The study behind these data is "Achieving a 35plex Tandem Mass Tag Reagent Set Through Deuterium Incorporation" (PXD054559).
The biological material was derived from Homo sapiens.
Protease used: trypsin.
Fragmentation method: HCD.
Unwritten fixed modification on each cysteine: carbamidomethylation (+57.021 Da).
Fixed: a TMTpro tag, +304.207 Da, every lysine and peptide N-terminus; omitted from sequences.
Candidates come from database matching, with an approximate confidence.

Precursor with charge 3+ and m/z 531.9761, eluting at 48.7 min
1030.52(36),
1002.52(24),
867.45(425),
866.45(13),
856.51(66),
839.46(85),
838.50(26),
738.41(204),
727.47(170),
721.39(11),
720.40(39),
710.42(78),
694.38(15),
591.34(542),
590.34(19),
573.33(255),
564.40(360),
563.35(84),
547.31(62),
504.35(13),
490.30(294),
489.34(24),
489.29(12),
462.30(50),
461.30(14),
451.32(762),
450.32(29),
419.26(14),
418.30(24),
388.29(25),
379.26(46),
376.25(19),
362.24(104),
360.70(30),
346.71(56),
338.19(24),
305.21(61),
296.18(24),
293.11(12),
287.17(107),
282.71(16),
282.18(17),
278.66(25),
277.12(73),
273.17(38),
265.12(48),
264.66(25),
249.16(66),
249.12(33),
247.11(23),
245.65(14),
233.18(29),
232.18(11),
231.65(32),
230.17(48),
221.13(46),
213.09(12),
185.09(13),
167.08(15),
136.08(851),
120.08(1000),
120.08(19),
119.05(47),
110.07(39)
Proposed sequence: GQTFEYLK (secure)
Modifications: only the fixed ones | Chemical formula: C62[13C]14H118N12[15N]4O20 | Backbone bonds with an ion: 7 of 7 | Protein: VIP36-like protein (LMAN2L, Q9H0V9) | Taxon: Homo sapiens | Observed mass: 1592.906 Da | Specificity: one end was not made by the enzyme
What each peak is: 120.08 imm. F | 136.08 imm. Y | 221.13 int. TF-CO | 249.12 int. TF | 265.12 int. EY-CO | 277.12 int. FE | 282.71 y2++ | 293.11 int. EY | 305.21 whole tag | 362.24 b1 | 451.32 y1 | 462.30 a2 | 490.30 b2 | 563.35 a3 | 564.40 y2 | 573.33 b3-H2O | 591.34 b3 | 710.42 a4 | 720.40 b4-H2O | 727.47 y3 | 738.41 b4 | 838.50 y4-H2O | 839.46 a5 | 856.51 y4 | 867.45 b5 | 1002.52 a6 | 1030.52 b6